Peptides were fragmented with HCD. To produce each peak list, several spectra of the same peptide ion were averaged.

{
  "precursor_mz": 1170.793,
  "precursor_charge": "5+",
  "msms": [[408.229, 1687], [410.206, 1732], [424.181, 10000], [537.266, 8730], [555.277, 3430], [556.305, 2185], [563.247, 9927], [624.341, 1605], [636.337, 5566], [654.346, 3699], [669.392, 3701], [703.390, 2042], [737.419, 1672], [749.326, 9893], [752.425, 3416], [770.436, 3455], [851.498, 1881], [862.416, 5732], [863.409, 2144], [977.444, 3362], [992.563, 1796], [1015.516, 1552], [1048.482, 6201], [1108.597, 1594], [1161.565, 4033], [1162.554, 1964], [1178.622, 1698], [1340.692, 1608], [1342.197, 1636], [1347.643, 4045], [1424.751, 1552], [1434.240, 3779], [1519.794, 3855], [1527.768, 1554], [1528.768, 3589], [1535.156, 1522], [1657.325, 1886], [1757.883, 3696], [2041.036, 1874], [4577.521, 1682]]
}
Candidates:
1. ESGPALVKPTQTLTLTC[+57.0215]TFSGFSLSTAGMSVGWIRQPPGKALEWLADIWWDDK, very likely
Mods: carbamidomethylation on C17
Formula: C267H406N66O78S2
Calculated monoisotopic mass: 5848.9273 Da
Explained intensity: 65%
Bond coverage: 13 of 52
Fragment ions: 424.18: b5-H2O; 537.27: b6-H2O; 555.28: b6; 563.25: y4; 636.34: b7-H2O; 654.35: b7; 703.39: b14-H2O 2+; 749.33: y5; 862.42: y6; 863.41: y6 isotope; 977.44: y7; 1048.48: y8; 1108.60: b11; 1161.57: y9; 1162.55: y9 isotope; 1340.69: y22 2+; 1347.64: y10; 1424.75: y24-H2O 2+; 1527.77: y26 2+; 1657.33: y29 2+